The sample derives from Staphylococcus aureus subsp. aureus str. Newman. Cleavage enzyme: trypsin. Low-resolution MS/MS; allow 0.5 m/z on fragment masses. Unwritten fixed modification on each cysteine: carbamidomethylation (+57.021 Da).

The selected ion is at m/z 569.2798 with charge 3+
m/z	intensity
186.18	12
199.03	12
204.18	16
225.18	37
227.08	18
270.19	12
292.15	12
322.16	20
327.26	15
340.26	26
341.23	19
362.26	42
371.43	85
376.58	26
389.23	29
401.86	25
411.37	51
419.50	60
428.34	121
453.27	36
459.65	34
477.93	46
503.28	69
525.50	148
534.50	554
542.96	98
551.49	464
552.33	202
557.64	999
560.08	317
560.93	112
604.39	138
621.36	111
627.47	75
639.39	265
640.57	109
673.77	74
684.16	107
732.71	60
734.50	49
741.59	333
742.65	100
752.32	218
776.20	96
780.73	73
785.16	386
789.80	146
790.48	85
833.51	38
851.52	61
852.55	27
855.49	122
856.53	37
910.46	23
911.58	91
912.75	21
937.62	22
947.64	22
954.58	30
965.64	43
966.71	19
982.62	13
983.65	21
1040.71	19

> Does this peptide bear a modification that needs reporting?
No.

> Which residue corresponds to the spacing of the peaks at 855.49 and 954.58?
The spacing of 99.09 matches valine (V), whose residue mass is 99.07.

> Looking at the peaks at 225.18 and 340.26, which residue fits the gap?
The spacing of 115.08 matches aspartate (D), whose residue mass is 115.03.

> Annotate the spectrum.
204.18 is y2 +GK; 389.23 is y4 +GQ; 503.28 is y5 +N; 604.39 is y6 +T; 371.43 is y7++ +H; 855.49 is y8 +N; 428.34 is y8++; 954.58 is y9 +V; 477.93 is y9++; 534.50 is y10++ +L; 627.47 is y12++ +AD; 684.16 is y13++ +I; 785.16 is y15++ +SD; 225.18 is b2 +HS; 340.26 is b3 +D; 453.27 is b4 +I; 639.39 is b6 +AD; 851.52 is b8 +LV; 965.64 is b9 +N; 551.49 is b10++ +H; 525.50 is y10-H2O++; 776.20 is y15-H2O++; 621.36 is b6-H2O; 734.50 is b7-H2O; 833.51 is b8-H2O; 542.96 is b10-H2O++; 741.59 is y14++ or y7; 752.32 is b7 or b14++; 640.57 is b6 iso1; 852.55 is b8 iso1; 856.53 is y8 iso1; 966.71 is b9 iso1

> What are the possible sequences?
HSDIADLVNHTNGQGK, 99%

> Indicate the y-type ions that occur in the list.
y2, y4, y5, y6, y7, y8, y9, y10, y12, y13 and y15.

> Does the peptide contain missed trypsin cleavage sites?
Missed cleavages: none.